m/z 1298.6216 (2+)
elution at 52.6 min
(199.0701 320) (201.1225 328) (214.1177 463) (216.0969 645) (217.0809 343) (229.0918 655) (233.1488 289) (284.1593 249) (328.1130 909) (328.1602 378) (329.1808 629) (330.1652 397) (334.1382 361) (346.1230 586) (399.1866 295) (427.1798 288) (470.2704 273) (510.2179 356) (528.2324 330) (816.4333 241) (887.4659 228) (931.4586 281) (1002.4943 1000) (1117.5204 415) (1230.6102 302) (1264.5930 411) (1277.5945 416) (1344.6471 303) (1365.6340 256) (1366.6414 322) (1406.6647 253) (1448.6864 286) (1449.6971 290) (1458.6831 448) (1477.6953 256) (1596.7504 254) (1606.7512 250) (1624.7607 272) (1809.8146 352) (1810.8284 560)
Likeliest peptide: ESEVTFN(deam)ARLEQAFADLNNVNTL
Certainty: 80%
Lower-ranked matches: none
Ions assigned: 328.1130 -> b3-H2O | 329.1808 -> y3-H2O | 346.1230 -> b3 | 1810.8284 -> b16 isotope | 1458.6831 -> b13-H2O | 1277.5945 -> b11 | 330.1652 -> y3-NH3 | 328.1602 -> internal-NNV | 334.1382 -> internal-FN(deam)A | 1809.8146 -> b16 | 217.0809 -> b2 | 528.2324 -> b5-H2O | 199.0701 -> b2-H2O | 1449.6971 -> y13 isotope | 233.1488 -> y2 | 427.1798 -> b4-H2O | 1448.6864 -> y13 | 470.2704 -> internal-ARLE

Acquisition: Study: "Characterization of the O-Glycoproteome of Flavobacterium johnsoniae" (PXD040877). The sample was sourced from Flavobacterium johnsoniae UW101. The study characterises the O-glycoproteome of the gliding Bacteroidota bacterium Flavobacterium johnsoniae, identifying glycosylation sites and the major glycan structure. Cells were fractionated into membrane (cell envelope), soluble and culture fluid fractions. Each fraction was separated by SDS-PAGE into 12 bands and analysed. Conditions of this sample: strain: UW101; material: soluble fraction; extract: SDS-PAGE gel bands, trypsin digest. Enzymatic digestion was performed using trypsin. Data acquired on Orbitrap Fusion Lumos.